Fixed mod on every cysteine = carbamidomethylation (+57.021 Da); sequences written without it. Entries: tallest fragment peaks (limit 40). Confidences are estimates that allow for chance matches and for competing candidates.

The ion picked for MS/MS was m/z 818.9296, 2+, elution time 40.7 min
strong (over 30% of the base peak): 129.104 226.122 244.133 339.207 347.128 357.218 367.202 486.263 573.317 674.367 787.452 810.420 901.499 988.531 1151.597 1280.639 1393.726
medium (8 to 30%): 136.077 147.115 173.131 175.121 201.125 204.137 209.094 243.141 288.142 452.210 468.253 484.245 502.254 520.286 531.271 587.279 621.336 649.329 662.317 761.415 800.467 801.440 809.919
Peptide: DKLEYSNLTGNNLR
ID confidence: secure
Formula: C69H113N21O25; Error: +14.0 ppm; Intensity explained: 69%; Bonds covered: 10 of 13; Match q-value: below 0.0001; Order taken from the database: G10-L13
Interpreted peaks: immonium Y at 136.077; y1 at 175.121; b2-H2O at 226.122; b2 at 244.133; b3-H2O at 339.207; b3 at 357.218; b4-H2O at 468.253; b4 at 486.263; y5 at 573.317; a5 at 621.336; b5 at 649.329; y6 at 674.367; y13++ at 761.415; y7 at 787.452; p-H2O++ at 809.919; p-NH3++ at 810.420; y8 at 901.499; y9 at 988.531; y10 at 1151.597; y11 at 1280.639; y12 at 1393.726

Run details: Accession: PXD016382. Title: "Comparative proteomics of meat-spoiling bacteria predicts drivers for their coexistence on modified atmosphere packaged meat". Sample details: material: bacterial cells; medium: meat simulation medium; time: exponential growth phase. Digest: trypsin. Fragmentation: HCD; instrument: Q Exactive HF-X.